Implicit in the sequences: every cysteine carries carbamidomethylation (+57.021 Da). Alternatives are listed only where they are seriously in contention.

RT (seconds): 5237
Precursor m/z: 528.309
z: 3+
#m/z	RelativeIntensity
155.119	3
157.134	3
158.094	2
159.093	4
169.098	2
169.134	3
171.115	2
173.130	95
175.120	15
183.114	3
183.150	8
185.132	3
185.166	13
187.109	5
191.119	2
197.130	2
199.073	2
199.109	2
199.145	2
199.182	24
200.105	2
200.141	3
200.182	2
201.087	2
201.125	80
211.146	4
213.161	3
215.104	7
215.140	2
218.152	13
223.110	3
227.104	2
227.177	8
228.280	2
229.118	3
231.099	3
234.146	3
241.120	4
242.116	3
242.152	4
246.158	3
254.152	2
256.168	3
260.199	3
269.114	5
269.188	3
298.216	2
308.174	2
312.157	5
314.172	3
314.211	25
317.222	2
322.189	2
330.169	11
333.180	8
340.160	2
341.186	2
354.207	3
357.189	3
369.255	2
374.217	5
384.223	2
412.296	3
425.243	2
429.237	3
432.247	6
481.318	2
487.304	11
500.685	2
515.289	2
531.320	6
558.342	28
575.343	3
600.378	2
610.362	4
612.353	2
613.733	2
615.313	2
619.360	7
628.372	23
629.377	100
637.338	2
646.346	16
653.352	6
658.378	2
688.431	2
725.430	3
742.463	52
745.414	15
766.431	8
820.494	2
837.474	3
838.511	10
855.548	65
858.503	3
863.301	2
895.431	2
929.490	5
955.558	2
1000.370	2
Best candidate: KVAISEPLVDVVDAK
Confidence in the match: 99%
Also possible: none
Elemental formula: C71H123N17O23
Monoisotopic mass: 1581.8978 Da
Matched intensity: 27%
Backbone bonds with an ion: 9 of 14
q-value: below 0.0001
Order not shown by the fragments: K1-I4, S5-E6, A14-K15
Ion assignments: y2 (218.152), y3 (333.180), y4 (432.247), y5 (531.320), y6 (646.346), y7 (745.414), y8 (858.503), y9 (955.558), b4 (412.296), b6 (628.372), b7 (725.430), b8 (838.511), y2-H2O (200.141), y2-NH3 (201.125), b2-NH3 (211.146), b5-H2O (481.318), b6-H2O (610.362), b7-H2O^2+ (354.207), b8-H2O (820.494), a6 (600.378), int ISE-H2O (312.157), int VDV (314.172), int ISE (330.169), int PLVD (425.243)

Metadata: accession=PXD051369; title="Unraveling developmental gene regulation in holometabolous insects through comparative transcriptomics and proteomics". Organism(s): Bombyx mori. Experimental condition: material: whole animal; time: egg, freshly laid (white); stage: egg. The protease here was trypsin. Mass spectrometer Orbitrap Exploris 480, fragmentation HCD.